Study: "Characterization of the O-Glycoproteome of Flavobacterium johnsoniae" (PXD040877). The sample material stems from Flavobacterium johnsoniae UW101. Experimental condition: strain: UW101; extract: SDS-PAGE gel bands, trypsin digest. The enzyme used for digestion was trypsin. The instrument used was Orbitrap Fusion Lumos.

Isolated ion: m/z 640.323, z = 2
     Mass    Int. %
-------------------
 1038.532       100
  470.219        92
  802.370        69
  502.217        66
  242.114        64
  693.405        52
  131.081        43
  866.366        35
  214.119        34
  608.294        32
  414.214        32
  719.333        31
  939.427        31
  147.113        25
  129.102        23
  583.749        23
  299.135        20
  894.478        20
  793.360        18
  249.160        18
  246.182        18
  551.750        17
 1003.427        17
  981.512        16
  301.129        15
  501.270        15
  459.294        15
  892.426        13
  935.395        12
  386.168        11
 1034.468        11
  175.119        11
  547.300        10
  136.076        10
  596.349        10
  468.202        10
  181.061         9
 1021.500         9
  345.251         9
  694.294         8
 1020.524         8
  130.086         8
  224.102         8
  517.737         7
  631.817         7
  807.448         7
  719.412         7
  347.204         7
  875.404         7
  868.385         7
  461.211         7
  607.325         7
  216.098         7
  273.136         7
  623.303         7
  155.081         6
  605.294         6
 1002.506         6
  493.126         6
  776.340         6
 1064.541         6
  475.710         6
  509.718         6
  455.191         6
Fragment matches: 147.11 [y1+] | 246.18 [y2+] | 345.25 [y3+] | 459.29 [y4+] | 596.35 [y5+] | 693.41 [y6+] | 347.20 [y6++] | 807.45 [y7+] | 894.48 [y8+] | 981.51 [y9+] | 1038.53 [y10+] | 242.11 [b2+] | 299.14 [b3+] | 386.17 [b4+] | 935.40 [b9+] | 468.20 [b9++] | 1034.47 [b10+] | 517.74 [b10++] | 129.10 [y1-H2O+] | 130.09 [y1-NH3+] | 1020.52 [y10-H2O+] | 1021.50 [y10-NH3+] | 224.10 [b2-H2O+] | 455.19 [b5-H2O+] | 214.12 [a2+] | 547.30 [internal PHNVV]
Proposed sequence: [+26.0157]-SQGSSNPHNVVK (leaning, 75%); something else (doubtful, 25%)